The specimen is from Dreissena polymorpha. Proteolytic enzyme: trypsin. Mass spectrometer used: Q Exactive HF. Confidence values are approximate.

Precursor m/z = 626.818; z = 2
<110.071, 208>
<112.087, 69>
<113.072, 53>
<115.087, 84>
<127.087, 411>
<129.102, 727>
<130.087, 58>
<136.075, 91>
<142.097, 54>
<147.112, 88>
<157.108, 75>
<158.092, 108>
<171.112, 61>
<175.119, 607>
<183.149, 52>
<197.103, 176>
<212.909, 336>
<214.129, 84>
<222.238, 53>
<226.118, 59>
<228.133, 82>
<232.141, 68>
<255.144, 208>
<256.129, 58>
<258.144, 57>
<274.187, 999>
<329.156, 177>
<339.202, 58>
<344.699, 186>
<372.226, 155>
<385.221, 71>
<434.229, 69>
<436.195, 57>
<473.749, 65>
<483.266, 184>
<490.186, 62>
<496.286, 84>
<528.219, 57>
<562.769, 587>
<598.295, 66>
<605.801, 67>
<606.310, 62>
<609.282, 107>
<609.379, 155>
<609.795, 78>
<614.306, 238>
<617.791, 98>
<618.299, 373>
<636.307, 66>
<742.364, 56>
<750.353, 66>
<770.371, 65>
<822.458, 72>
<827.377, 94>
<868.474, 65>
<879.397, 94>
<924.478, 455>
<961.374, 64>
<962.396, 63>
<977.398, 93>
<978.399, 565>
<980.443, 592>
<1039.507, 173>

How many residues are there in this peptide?
Residues: 13.

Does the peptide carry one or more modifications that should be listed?
No modification to report.

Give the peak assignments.
175.119  y1 +R
483.266  y5
614.306  y6 +M
434.229  y9 2+ +PGV
924.478  y10 +G
1039.507  y11 +D
598.295  y12 2+ +R
214.129  b2 +GR
329.156  b3 +D
770.371  b8
827.377  b9 +G
157.108  y1-H2O
158.092  y1-NH3
255.144  y2-NH3
197.103  b2-NH3
742.364  a8
618.299  p-NH3 2+
112.087  imm R-NH3

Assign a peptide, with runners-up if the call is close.
GRDGPGVMGPGPR
Probability correct: 0.90